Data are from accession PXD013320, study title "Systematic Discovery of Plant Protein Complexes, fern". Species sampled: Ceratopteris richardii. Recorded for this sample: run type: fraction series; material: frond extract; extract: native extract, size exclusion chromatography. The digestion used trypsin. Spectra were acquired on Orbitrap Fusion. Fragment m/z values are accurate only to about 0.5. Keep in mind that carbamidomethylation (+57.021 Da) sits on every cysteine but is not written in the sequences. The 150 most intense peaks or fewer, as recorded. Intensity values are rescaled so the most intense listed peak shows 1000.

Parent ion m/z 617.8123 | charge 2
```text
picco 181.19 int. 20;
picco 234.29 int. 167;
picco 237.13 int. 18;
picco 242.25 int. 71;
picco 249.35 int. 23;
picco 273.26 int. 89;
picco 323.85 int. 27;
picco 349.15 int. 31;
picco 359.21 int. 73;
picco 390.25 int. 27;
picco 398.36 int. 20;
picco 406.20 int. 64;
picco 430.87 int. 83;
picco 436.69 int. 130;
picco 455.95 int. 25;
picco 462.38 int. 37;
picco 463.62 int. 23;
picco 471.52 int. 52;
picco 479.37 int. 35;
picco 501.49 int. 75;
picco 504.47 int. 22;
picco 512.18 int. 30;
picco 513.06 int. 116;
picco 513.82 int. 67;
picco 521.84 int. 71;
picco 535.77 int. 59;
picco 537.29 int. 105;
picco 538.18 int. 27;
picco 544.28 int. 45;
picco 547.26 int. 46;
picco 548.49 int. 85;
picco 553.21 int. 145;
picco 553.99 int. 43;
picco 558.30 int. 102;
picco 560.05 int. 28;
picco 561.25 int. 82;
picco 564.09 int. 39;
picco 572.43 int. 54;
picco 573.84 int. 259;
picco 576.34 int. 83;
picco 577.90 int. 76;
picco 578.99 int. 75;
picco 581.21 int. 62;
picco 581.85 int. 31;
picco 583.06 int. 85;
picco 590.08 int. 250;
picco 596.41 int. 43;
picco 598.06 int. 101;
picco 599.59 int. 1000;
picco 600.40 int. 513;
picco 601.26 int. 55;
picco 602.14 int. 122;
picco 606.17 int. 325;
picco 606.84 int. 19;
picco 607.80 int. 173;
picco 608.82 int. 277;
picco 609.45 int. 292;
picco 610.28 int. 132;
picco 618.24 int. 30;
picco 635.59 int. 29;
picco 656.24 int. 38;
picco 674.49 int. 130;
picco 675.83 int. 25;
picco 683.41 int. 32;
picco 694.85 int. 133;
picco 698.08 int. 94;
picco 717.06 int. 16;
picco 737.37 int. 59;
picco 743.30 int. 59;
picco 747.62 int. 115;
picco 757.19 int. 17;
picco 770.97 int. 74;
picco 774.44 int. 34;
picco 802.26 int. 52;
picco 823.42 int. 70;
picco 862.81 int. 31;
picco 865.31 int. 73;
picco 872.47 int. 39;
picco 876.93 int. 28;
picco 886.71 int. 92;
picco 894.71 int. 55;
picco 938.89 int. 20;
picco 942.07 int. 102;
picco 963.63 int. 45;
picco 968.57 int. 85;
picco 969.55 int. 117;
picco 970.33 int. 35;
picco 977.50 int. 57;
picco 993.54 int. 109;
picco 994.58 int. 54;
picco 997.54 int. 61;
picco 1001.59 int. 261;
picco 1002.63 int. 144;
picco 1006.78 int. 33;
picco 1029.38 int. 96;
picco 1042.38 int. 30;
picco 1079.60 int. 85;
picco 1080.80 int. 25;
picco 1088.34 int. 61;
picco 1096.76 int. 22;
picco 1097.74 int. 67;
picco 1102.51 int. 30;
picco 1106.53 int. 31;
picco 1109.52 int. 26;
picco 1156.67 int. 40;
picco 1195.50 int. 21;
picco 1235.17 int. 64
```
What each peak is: 234.29 = y2 +SK, 349.15 = y3 +D, 462.38 = y4 +I, 561.25 = y5 +V, 968.57 = y9, 537.29 = b5, 674.49 = b6 +H, 886.71 = b8 +VI, 1001.59 = b9 +D, 608.82 = prec-H2O²⁺, 538.18 = b5 M+1, 1002.63 = b9 M+1
Suggested sequence: [Acetyl]-SHGNVHVIDSK
Posterior probability: 0.99
Mods: acetylation on the N-terminus | Chemical formula: C52H83N17O18 | Precursor error: -0.1 ppm | Species: Ceratopteris richardii | Stretches of unproven order: S1-H2, G3-V5, S10-K11